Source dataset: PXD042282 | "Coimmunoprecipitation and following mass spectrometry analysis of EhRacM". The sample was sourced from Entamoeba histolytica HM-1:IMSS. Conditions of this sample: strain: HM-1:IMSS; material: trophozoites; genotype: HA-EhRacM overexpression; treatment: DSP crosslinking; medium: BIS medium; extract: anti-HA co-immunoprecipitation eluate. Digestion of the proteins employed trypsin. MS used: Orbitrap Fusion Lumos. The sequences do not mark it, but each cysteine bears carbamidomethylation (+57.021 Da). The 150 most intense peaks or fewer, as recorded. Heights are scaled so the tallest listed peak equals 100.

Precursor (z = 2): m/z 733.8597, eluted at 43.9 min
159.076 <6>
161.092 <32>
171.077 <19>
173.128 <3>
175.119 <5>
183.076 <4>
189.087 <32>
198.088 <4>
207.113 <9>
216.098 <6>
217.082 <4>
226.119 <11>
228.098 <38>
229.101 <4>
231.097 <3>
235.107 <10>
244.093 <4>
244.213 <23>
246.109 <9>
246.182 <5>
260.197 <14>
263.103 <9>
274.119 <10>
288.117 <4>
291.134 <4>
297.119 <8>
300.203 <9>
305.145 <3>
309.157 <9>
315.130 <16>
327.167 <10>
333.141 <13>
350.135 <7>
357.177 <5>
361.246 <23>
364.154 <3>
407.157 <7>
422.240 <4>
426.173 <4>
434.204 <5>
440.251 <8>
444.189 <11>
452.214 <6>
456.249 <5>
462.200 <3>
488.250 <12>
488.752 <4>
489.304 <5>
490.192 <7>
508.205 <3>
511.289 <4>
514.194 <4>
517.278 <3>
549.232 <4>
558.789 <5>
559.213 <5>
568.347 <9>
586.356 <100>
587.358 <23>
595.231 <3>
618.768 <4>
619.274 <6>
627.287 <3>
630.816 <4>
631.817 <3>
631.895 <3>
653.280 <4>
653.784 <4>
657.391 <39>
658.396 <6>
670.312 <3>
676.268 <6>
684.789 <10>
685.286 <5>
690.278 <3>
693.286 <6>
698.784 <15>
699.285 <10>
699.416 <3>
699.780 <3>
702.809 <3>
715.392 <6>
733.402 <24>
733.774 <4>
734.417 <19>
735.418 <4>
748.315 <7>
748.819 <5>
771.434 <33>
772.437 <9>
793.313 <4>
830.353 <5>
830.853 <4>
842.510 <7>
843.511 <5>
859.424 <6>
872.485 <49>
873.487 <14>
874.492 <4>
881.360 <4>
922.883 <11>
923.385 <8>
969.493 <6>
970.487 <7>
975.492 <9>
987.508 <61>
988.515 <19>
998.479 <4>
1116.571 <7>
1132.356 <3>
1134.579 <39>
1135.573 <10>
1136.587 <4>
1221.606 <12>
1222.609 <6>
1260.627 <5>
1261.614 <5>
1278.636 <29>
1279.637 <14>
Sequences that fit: {"STGSFDTNAPQTLK": "near certain, 99%"}
Modified residues: none; Theoretical neutral mass: 1465.7049 Da; Bond coverage: 11 of 13; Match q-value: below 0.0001; Source protein: Lysozyme 1 (LYS1, Q27650); Position in protein: 47-60; Observed mass: 1465.705 Da; Order not shown by the fragments: S1-T2, L13-K14
Labelled peaks: int. TG at 159.076, a2 at 161.092, b2-H2O at 171.077, b2 at 189.087, int. TN-H2O at 198.088, int. SF-CO at 207.113, int. TN at 216.098, int. DT at 217.082, int. PQ at 226.119, b3-H2O at 228.098, b3-H2O isotope at 229.101, int. SF at 235.107, b3 at 246.109, y2 at 260.197, int. FD at 263.103, a4 at 305.145, int. PQT-H2O at 309.157, b4-H2O at 315.130, int. PQT at 327.167, b4 at 333.141, int. SFD at 350.135, y3 at 361.246, int. GSFD at 407.157, int. PQTL at 440.251, b5-H2O at 462.200, y4 at 489.304, y10-H2O++ at 558.789, y5-H2O at 568.347, y5 at 586.356, y5 isotope at 587.358, b6 at 595.231, y12-H2O++ at 630.816, y6 at 657.391, y6 isotope at 658.396, y7 at 771.434, y7 isotope at 772.437, b8-NH3 at 793.313, y8 at 872.485, y8 isotope at 873.487, y8 2nd isotope at 874.492, b9 at 881.360, y9-H2O at 969.493, y9-NH3 at 970.487, y9 at 987.508, y9 isotope at 988.515, y10-H2O at 1116.571, y10 at 1134.579, y10 isotope at 1135.573, y10 2nd isotope at 1136.587, y11 at 1221.606, y11 isotope at 1222.609, y12-H2O at 1260.627, y12-NH3 at 1261.614, y12 at 1278.636, y12 isotope at 1279.637